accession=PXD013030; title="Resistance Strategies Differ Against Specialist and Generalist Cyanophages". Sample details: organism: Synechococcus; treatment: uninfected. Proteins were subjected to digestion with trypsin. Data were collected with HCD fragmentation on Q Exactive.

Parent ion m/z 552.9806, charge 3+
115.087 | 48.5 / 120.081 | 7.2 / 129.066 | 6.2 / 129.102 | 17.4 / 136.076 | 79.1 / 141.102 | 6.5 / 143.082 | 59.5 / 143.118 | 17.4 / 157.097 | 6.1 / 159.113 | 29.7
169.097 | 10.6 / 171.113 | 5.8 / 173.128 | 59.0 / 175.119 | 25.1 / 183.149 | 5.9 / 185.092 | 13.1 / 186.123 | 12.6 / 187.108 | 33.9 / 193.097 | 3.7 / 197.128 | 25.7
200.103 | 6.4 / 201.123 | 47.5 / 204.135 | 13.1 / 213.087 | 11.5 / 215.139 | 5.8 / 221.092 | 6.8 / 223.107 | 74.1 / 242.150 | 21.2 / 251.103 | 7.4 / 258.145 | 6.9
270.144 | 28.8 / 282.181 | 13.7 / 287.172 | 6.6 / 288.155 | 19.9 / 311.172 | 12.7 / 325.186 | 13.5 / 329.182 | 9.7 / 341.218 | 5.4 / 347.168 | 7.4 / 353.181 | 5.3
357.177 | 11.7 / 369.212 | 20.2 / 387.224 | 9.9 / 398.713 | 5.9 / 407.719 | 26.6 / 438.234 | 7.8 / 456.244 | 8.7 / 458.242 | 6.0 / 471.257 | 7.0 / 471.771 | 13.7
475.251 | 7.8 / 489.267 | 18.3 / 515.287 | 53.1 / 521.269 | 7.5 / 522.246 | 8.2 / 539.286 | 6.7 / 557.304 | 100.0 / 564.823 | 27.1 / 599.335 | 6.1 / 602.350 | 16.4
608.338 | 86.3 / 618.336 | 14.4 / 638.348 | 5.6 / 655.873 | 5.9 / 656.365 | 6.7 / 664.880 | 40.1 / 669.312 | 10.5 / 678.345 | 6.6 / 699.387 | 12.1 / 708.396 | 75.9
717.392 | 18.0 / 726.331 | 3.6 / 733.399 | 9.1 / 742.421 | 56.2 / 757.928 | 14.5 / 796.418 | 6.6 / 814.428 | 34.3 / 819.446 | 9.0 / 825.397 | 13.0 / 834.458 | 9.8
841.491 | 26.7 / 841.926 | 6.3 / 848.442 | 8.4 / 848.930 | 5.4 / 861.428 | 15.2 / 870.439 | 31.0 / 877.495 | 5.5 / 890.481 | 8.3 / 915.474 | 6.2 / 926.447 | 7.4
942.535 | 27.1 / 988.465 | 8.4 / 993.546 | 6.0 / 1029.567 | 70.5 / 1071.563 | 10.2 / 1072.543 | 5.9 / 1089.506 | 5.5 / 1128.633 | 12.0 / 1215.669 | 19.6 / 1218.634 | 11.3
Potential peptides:
1. AAVSLSVSTVK(+57.02)PLGDR, 0.90
Calculated monoisotopic mass: 1655.9206 Da
Mass error: -0.4 ppm
Bond coverage: 12 of 15
Observed mass: 1655.920 Da
Fragment matches: 115.09 -> a(2), 143.08 -> b(2), 143.12 -> internal-AV-CO, 159.11 -> internal-VS-CO, 169.10 -> internal-VS-H2O, 171.11 -> internal-AV, 173.13 -> internal-SL-CO, 175.12 -> y(1), 187.11 -> internal-VS, 201.12 -> internal-SL, 242.15 -> b(3), 258.15 -> internal-AVS, 270.14 -> internal-SLS-H2O, 288.16 -> internal-SLS, 311.17 -> b(4)-H2O, 329.18 -> b(4), 347.17 -> y(3), 387.22 -> internal-VSLS, 471.77 -> y(8)++, 515.29 -> y(9)++, 557.30 -> y(5), 564.82 -> y(10)++, 608.34 -> y(11)++, 655.87 -> y(12)-H2O++, 656.37 -> y(12)-NH3++, 664.88 -> y(12)++, 699.39 -> y(13)-H2O++, 708.40 -> y(13)++, 733.40 -> b(15)-NH3++, 742.42 -> y(6), 757.93 -> y(14)++, 841.49 -> y(7), 942.54 -> y(8), 1029.57 -> y(9), 1128.63 -> y(10), 1215.67 -> y(11)